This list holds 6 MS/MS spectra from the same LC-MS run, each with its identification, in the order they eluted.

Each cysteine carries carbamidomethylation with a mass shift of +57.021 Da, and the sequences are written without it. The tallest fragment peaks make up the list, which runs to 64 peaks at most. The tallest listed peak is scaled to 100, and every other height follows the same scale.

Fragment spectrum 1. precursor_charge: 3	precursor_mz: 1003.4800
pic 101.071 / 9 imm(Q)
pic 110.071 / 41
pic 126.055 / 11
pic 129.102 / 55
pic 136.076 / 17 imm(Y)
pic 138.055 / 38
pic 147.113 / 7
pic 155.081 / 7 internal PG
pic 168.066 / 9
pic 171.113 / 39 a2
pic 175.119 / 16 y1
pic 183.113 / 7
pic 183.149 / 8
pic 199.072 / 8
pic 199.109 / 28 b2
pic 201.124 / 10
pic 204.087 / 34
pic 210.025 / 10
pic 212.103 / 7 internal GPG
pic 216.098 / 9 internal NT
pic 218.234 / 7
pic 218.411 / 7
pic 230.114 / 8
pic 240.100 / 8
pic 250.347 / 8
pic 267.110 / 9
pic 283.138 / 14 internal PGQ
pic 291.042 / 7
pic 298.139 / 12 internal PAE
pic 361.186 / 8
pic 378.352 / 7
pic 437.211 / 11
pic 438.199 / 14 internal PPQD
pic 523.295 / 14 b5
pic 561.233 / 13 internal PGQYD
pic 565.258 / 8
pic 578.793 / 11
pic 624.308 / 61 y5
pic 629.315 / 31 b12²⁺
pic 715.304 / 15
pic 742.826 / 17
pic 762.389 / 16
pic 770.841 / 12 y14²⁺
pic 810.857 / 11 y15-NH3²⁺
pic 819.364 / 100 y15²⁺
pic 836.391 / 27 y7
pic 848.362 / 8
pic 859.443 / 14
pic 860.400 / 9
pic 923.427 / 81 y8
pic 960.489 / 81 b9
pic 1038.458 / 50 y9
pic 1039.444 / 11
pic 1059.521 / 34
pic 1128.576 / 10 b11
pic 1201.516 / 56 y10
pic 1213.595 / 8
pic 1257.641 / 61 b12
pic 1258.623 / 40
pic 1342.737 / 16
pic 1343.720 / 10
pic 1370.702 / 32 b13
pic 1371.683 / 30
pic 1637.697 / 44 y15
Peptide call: TPPARPPQDPAEIPGPGQYDSPDANTYR at M+1
Probability correct: 0.90
Observed mass: 3007.418 Da (M+1 peak)

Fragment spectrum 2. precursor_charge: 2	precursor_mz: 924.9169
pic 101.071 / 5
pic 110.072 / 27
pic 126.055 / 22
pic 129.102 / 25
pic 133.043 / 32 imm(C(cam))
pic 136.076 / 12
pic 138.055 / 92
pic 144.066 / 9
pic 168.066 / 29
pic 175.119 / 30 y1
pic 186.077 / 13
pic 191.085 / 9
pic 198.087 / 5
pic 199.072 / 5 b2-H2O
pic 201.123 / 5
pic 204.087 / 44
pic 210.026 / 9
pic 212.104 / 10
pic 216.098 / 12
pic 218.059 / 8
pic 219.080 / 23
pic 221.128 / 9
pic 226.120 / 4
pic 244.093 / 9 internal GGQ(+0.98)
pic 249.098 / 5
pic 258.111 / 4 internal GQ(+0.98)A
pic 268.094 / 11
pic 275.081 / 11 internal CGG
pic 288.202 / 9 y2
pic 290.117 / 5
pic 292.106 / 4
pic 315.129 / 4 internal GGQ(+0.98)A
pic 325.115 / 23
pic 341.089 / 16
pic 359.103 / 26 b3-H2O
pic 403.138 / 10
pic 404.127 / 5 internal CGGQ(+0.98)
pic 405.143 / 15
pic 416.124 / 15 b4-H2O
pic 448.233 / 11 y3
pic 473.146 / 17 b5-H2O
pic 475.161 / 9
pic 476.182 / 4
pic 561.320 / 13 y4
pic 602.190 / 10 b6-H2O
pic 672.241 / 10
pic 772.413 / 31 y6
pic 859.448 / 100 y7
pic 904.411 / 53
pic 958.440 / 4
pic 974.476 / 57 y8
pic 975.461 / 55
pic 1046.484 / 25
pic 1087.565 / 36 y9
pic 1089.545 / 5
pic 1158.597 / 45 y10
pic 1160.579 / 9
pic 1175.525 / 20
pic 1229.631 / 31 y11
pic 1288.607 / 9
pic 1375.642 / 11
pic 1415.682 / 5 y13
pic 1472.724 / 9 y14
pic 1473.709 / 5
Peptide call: ESCGGQ(+0.98)AAIDSPNLCLR
Probability correct: 0.95
Observed mass: 1847.819 Da

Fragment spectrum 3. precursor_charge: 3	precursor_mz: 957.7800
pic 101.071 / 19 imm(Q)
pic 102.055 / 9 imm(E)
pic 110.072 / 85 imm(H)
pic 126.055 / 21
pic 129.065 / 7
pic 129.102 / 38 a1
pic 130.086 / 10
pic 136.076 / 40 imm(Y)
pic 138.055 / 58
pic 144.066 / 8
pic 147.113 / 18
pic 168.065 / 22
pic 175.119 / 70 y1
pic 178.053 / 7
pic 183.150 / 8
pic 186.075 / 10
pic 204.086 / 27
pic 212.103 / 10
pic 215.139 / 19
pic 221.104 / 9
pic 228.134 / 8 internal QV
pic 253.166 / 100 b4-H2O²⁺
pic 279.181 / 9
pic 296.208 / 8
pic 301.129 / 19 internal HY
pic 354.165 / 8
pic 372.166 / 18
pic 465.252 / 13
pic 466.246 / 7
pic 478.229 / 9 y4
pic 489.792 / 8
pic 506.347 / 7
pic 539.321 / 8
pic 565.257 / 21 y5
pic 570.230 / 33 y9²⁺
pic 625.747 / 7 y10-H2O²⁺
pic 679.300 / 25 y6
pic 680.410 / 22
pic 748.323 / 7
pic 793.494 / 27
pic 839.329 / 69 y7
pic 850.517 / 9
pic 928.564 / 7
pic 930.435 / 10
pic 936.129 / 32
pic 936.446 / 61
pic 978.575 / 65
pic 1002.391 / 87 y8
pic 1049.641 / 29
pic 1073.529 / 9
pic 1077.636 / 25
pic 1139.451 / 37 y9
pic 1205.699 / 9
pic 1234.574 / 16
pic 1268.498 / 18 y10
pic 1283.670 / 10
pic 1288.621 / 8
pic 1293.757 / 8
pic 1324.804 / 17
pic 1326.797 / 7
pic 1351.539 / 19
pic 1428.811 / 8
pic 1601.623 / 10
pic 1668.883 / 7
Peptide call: (+43.01)-IRPISSIGQVQSYMEHYCNSSTDR
Probability correct: 0.90
Observed mass: 2870.318 Da

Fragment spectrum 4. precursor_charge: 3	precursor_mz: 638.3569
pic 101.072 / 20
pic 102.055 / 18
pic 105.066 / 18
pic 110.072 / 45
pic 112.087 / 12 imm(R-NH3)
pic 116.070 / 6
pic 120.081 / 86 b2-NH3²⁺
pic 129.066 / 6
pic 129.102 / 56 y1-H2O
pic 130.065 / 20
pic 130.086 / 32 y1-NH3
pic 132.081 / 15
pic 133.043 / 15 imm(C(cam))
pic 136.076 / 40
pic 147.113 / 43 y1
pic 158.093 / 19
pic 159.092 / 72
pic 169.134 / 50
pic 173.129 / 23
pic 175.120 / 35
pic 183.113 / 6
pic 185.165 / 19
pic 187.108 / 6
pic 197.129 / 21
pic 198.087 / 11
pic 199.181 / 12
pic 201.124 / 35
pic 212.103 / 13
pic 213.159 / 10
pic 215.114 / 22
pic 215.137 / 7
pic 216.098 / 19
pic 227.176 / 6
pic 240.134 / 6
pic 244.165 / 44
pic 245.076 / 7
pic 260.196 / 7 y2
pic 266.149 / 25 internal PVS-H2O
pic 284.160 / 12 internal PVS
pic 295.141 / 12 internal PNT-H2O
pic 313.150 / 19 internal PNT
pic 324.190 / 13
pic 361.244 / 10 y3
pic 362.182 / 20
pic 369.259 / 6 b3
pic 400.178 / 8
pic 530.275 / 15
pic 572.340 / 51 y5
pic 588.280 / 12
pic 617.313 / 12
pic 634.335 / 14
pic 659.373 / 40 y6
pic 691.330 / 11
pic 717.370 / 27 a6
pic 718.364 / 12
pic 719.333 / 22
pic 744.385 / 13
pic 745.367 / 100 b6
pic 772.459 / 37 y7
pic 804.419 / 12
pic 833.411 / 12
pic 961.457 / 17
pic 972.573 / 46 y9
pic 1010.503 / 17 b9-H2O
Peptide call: RVLCSQ(+0.98)PVSILSPNTLK
Probability correct: 0.95
Observed mass: 1912.049 Da

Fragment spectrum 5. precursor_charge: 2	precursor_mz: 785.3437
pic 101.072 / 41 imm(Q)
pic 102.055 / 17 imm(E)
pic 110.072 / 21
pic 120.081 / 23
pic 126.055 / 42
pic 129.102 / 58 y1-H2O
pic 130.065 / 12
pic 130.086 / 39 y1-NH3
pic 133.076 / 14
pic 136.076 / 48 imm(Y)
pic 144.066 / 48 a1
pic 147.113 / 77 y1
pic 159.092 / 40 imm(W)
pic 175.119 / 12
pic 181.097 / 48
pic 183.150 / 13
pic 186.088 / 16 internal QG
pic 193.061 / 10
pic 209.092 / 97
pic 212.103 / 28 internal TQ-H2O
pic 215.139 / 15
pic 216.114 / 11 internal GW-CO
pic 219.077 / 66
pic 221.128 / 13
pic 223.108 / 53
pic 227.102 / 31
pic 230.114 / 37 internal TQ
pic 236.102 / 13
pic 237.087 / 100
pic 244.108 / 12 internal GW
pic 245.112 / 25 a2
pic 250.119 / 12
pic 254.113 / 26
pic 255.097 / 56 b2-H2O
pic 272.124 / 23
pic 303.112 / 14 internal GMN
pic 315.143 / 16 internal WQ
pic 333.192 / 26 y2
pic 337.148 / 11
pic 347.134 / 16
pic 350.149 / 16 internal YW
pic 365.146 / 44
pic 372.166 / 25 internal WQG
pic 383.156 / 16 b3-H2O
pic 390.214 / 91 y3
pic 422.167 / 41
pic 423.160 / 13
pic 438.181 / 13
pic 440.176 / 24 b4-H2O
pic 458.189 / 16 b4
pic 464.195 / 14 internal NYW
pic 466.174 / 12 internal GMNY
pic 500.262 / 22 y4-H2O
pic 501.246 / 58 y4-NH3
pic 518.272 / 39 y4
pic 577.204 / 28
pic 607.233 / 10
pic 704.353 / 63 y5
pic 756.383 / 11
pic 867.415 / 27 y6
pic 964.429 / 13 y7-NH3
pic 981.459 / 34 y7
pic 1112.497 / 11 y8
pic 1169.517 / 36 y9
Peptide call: (+42.01)-ETQGMNYWQGWK
Probability correct: 0.99
Observed mass: 1568.673 Da

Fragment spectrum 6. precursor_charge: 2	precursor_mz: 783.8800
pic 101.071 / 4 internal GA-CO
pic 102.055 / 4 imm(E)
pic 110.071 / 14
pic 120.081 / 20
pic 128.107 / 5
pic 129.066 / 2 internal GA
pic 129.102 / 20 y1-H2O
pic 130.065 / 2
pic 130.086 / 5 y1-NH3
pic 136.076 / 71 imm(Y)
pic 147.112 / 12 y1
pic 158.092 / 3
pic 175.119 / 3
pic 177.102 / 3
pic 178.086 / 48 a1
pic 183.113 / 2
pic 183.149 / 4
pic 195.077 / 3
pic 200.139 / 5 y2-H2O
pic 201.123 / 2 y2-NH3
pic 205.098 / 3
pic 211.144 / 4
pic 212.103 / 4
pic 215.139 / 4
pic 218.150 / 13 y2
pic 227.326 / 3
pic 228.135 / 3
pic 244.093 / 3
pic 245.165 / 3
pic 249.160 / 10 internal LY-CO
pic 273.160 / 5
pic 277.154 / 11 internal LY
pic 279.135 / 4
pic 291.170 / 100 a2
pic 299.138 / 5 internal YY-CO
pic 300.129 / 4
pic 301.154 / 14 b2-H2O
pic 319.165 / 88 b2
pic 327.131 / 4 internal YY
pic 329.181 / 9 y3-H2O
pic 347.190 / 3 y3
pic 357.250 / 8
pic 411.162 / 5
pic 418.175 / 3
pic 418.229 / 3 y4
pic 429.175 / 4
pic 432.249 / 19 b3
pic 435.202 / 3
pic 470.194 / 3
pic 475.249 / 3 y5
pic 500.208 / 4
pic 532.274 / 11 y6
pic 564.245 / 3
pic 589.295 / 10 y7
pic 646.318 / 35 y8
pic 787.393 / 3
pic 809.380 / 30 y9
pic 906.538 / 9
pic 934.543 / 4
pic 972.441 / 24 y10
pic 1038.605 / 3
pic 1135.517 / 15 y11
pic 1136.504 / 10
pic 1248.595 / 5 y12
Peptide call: (+42.01)-YLLYYYGGGGAEAK
Probability correct: 0.99
Observed mass: 1565.745 Da

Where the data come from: The analysed material came from Homo sapiens. Peptides were produced with trypsin as the protease. Peptides were fragmented with HCD.